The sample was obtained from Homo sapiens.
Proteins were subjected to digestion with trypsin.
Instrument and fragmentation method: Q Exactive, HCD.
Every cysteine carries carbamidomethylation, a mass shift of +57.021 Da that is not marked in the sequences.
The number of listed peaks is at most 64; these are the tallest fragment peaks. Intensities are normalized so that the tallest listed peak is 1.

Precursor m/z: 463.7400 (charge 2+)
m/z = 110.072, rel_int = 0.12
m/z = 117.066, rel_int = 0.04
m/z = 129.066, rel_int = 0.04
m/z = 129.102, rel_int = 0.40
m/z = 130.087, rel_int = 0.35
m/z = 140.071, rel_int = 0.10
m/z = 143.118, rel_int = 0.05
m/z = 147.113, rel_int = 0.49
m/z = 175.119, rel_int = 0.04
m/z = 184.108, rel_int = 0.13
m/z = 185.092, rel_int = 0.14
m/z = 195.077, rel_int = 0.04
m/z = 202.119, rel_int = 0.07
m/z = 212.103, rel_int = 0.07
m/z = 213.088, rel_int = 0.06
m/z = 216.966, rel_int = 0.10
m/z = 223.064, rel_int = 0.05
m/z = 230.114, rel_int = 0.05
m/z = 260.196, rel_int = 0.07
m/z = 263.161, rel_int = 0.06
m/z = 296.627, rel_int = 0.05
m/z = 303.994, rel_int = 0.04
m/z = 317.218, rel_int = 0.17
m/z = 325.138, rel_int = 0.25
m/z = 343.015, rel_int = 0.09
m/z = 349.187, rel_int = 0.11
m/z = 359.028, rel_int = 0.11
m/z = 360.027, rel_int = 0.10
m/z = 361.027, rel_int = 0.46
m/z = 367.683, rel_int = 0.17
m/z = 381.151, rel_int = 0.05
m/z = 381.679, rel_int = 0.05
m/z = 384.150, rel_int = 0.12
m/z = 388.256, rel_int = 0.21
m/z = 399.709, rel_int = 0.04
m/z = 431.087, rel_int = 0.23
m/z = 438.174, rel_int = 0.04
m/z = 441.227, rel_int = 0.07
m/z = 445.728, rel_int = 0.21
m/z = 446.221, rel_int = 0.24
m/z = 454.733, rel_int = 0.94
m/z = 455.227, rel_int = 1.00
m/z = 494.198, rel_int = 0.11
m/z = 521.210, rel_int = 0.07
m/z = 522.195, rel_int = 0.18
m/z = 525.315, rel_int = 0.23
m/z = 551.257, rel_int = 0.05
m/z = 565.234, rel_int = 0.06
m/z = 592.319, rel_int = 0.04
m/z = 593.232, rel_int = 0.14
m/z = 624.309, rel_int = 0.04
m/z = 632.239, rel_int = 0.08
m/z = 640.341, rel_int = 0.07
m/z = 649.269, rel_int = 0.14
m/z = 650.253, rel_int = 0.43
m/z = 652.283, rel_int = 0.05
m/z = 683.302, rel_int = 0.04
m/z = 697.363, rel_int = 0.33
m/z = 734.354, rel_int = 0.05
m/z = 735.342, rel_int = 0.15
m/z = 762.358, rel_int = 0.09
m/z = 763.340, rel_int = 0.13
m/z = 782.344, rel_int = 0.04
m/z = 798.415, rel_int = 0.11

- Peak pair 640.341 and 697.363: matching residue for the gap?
  Taking the difference yields 57.022, in agreement with glycine (G), residue mass 57.021.

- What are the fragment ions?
  110.072 H immonium; 129.066 internal AG; 129.102 y1-H2O; 130.087 y1-NH3; 147.113 y1; 202.119 a2; 212.103 b2-H2O; 213.088 b2-NH3; 230.114 b2; 260.196 y2; 263.161 y5++; 296.627 b6-H2O++; 317.218 y3; 325.138 b7-H2O++; 349.187 y7++; 381.151 internal GDHA; 381.679 b8-H2O++; 384.150 b4-H2O; 388.256 y4; 399.709 y8++; 454.733 parent-H2O++; 455.227 parent-NH3++; 521.210 b5-H2O; 522.195 b5-NH3; 525.315 y5; 593.232 b6-NH3; 640.341 y6; 649.269 b7-H2O; 650.253 b7-NH3; 697.363 y7; 762.358 b8-H2O; 763.340 b8-NH3; 798.415 y8

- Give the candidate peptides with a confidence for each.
  - QTGDHAGIK [99%]

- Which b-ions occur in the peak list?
  b2.

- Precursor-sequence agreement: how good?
  The calculated m/z is 463.7381, so the error is +4.0 ppm.